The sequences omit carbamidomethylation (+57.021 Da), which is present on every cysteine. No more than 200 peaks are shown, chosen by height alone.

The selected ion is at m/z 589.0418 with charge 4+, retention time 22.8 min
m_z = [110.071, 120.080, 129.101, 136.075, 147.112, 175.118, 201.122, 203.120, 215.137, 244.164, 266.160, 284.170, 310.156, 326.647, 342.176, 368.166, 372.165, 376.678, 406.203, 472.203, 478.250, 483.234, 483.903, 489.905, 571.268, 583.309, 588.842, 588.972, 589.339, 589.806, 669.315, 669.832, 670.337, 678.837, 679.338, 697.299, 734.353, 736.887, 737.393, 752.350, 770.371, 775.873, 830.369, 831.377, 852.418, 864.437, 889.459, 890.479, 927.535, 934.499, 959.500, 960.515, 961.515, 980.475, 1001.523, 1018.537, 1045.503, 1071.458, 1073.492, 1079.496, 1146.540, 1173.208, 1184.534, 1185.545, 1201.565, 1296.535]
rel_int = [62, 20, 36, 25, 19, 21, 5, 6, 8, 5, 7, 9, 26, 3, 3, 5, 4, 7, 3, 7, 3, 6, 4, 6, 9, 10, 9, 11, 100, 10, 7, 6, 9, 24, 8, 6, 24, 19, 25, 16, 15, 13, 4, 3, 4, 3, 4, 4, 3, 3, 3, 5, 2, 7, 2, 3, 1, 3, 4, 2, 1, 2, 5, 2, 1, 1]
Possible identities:
#1 WGAK(+226.08)TVQGSGHQEHINIHK - 40%
#2 something else - 60%
Peak identities:
y1 +K 147.11
y2 +H 284.17
y7 890.48
y8 +Q 1018.54
y12++ 678.84
b4 669.32
b9++ 571.27
y1-H2O 129.10
y2-H2O 266.16
y12-H2O++ 669.83
y13-NH3++ 734.35
b4-NH3++ 326.65
b5-H2O 752.35
b5-H2O++ 376.68
internal TV 201.12
internal GAK(+226.08) 483.23
imm H 110.07
y12-H2O++ 13C 670.34
y12++ 13C 679.34

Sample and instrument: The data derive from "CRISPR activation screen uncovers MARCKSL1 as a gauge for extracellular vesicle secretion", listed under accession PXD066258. The origin of the sample is Homo sapiens. enzyme=trypsin. Tandem mass spectra were obtained by HCD.